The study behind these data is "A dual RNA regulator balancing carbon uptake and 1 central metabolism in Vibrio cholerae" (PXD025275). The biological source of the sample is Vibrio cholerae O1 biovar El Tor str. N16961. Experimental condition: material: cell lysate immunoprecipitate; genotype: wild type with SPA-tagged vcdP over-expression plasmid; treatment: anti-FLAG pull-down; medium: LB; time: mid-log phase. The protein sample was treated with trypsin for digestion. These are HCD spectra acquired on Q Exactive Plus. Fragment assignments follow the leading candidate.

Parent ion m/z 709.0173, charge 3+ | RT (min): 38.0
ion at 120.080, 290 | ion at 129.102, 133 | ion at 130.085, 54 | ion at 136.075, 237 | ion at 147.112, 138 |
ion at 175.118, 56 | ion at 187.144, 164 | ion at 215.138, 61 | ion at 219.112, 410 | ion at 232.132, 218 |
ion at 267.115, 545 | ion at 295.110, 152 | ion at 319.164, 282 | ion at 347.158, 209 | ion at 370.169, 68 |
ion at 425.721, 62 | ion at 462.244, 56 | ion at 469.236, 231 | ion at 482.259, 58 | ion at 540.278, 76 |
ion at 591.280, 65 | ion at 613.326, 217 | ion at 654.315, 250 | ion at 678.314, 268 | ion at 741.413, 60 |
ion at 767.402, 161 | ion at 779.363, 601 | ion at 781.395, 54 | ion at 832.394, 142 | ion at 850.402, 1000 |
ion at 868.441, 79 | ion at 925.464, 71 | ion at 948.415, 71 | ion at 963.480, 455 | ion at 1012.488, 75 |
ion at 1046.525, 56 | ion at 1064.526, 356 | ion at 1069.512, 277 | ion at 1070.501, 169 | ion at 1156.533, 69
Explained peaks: 850.40 (y7), 779.36 (y6), 267.12 (a2), 963.48 (y8), 1064.53 (y9), 678.31 (y5), 136.08 (immonium Y), 469.24 (internal PSGGAV), 187.14 (internal IT-CO), 295.11 (b2), 832.39 (y7-H2O), 948.42 (b10), 370.17 (internal PSGGA), 591.28 (y4), 215.14 (internal IT), 462.24 (y3), 175.12 (y1), 1046.53 (y9-H2O)
Call: YMPSGGAVANITIATSETWR (very high)
Mods: none
Elemental formula: C93H145N25O30S
Mass error: -0.4 ppm
Cleavages seen: 10 of 19
Organism: Vibrio cholerae
Residues the ladder does not order: Y1-M2, P3-N10, T18-W19